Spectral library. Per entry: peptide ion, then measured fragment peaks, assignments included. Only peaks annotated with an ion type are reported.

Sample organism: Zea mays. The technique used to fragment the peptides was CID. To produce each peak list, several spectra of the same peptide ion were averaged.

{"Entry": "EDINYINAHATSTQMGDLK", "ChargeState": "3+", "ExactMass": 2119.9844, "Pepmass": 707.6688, "moz": [358.154, 432.238, 454.185, 472.196, 563.278, 594.777, 617.249, 630.298, 635.257, 687.317, 691.335, 701.989, 743.859, 825.389, 879.408, 882.410, 930.446, 938.952, 980.462, 996.468, 1051.495], "abundance": [102, 80, 239, 129, 117, 128, 283, 156, 136, 663, 116, 141, 952, 748, 143, 999, 82, 287, 152, 132, 167], "assignment": ["b3", "y4", "b4-H2O", "b4", "y5", "y11^2+", "b5-H2O", "y12^2+", "b5", "y13^2+", "y6", "precursor-NH3^3+", "y14^2+", "y15^2+", "y8", "y16^2+", "y17-NH3^2+", "y17^2+", "y9", "y18^2+", "y10"]}
Match probability: 99%

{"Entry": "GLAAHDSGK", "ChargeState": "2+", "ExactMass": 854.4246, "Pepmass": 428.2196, "moz": [209.100, 242.144, 253.089, 272.126, 280.137, 291.161, 307.644, 324.124, 340.117, 343.160, 388.179, 389.163, 395.160, 397.140, 399.703, 406.186, 411.155, 450.237, 525.234, 543.244, 565.264, 596.270, 614.280, 652.297, 667.308, 685.316, 691.306, 709.310, 798.403], "abundance": [26, 34, 120, 27, 60, 97, 43, 91, 49, 62, 44, 24, 194, 75, 49, 313, 29, 31, 106, 575, 80, 61, 527, 32, 108, 999, 29, 48, 19], "assignment": ["AH internal", "b3", "HD internal", "y5^2+", "AAH internal", "y3", "y6^2+", "AHD internal", "HDS internal", "y7^2+", "y4-H2O", "y4-NH3", "AAHD internal", "HDSG internal", "y8^2+", "y4", "AHDS internal", "b5", "y5-H2O", "y5", "b6", "y6-H2O", "y6", "b7", "y7-H2O", "y7", "b8-H2O", "b8", "y8"]}
Match probability: 99%